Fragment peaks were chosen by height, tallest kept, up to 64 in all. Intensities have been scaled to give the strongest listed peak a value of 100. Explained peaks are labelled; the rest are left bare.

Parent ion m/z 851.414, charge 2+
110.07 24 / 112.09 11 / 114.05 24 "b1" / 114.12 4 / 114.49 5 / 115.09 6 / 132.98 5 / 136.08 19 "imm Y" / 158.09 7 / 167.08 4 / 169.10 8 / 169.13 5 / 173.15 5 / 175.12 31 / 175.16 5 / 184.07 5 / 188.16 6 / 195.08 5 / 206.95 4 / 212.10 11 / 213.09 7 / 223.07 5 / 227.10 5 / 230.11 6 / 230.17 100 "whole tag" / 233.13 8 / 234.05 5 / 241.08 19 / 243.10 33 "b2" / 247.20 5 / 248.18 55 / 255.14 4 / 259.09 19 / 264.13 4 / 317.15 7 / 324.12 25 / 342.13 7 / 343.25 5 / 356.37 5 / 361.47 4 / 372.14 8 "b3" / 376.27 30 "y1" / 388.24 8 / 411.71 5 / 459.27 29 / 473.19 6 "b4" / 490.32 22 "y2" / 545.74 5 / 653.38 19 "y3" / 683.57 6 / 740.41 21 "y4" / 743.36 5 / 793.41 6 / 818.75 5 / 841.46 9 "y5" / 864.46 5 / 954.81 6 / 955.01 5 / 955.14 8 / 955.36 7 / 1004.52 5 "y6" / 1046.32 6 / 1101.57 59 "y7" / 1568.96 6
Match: [Acetyl]-AEETQPYTSYNK[TMT6plex]
Certainty: almost certain
Alternative assignments: none in contention
Formula: C72[13C]4H113N16[15N]O27
Bond coverage: 11 of 11
Neutral mass: 1700.813 Da

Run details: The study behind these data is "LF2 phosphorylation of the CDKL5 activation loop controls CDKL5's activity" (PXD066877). The sample was obtained from Chlamydomonas reinhardtii. The study asks how the kinase CDKL5 (LF5) is activated by LF2 and how its loss changes cilia in Chlamydomonas. Purified flagella from wild type and lf5 mutant cells, along with CDKL5 mutant and rescued strains, were compared by TMT-labelled proteomics and phosphoproteomics. Each run holds a TMT mix of several strains. Sample details: method: TMT 6-plex, Q Exactive Plus. Protease: trypsin. Acquired with HCD fragmentation.